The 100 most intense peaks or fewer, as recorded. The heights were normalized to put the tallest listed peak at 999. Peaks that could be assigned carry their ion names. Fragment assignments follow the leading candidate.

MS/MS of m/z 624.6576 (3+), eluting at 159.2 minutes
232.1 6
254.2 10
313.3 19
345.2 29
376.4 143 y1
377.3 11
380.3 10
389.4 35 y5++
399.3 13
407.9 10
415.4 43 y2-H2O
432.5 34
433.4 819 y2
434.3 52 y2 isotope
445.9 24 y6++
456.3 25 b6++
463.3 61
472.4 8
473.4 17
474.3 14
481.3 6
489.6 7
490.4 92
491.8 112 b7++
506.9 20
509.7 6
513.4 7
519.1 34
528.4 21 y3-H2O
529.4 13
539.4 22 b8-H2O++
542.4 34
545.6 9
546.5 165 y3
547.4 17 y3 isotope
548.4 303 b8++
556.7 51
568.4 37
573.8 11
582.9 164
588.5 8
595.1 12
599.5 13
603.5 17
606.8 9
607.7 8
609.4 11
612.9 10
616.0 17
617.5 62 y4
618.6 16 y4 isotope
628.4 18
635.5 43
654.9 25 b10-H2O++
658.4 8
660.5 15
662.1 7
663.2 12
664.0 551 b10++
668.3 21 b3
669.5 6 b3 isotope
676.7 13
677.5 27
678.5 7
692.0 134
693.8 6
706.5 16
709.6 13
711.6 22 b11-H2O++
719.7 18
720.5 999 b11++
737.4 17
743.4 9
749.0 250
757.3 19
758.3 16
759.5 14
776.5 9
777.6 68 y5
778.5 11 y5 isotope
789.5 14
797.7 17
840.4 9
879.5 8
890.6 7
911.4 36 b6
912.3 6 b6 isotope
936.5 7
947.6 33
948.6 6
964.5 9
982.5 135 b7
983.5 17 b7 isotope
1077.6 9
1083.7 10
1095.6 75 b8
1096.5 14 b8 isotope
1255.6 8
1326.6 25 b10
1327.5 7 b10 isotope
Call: (+229.16)-FC(+57.02)MN(+0.98)GAALC(+57.02)ALGK(+229.16)
Confidence in the match: 0.95
Formula: C75[13C]8H136N18[15N]2O22S3; Precursor mass error: +0.0 ppm; Cleavages seen: 8 of 12; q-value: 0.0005; Organism: Homo sapiens; Measured neutral mass: 1870.951 Da; Stretches of unproven order: F1-M3, N4-A6

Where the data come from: Sample origin: Homo sapiens. Experimental condition: run type: fraction series; strain: Jurkat; material: cells; health: T-cell acute lymphoblastic leukemia cell line; time: 4 hours; tmt channels: vehicle (DMSO) x3, ALV1 1 µM, ALV2 1 µM; fraction: 23. Proteolysis was carried out with trypsin. Spectra from Orbitrap Fusion Lumos, fragmentation method CID. Expect fragment mass errors of up to 0.5 m/z.